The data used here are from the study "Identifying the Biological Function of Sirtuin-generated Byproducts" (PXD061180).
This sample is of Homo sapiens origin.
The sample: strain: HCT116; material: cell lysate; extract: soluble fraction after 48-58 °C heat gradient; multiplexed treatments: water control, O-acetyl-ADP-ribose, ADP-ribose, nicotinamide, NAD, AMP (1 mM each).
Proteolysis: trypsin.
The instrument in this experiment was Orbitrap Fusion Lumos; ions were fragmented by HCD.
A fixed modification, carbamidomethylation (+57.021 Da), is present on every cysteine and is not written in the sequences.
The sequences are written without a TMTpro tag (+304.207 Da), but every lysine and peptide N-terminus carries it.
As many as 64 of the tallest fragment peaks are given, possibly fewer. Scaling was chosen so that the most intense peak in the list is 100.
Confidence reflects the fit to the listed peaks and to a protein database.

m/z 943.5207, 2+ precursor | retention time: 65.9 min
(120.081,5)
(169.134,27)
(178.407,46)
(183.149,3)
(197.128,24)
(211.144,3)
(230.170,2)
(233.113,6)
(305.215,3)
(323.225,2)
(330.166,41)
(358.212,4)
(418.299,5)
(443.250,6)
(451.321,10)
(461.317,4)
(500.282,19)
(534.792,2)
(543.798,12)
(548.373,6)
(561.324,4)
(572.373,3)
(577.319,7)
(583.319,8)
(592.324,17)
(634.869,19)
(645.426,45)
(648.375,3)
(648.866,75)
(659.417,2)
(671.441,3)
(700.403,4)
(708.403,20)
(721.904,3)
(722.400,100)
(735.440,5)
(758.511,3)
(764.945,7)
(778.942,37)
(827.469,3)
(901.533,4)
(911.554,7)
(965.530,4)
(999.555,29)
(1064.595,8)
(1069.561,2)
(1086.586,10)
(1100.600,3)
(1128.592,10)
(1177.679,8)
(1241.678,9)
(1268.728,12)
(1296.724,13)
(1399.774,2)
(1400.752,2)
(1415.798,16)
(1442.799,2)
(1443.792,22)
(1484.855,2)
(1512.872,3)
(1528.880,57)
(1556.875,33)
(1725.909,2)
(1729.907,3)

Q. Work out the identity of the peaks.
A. 233.11 y2, 330.17 y3, 443.25 y4, 461.32 b1, 659.42 b3, 999.56 b6, 1086.59 b7, 543.80 b7++, 592.32 b8++, 1296.72 b9, 648.87 b9++, 1443.79 b10, 722.40 b10++, 1556.88 b11, 778.94 b11++, 827.47 b12++, 1069.56 b7-NH3, 534.79 b7-H2O++, 583.32 b8-H2O++, 1268.73 a9, 1415.80 a10, 1528.88 a11, 169.13 int(PV-CO), 183.15 int(PI-CO), 197.13 int(PV), 211.14 int(PI), 358.21 int(PIF), 120.08 imm F, 305.22 intact tag

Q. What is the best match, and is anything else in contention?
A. {"RPTPQDSPIFLPVD": 0.99}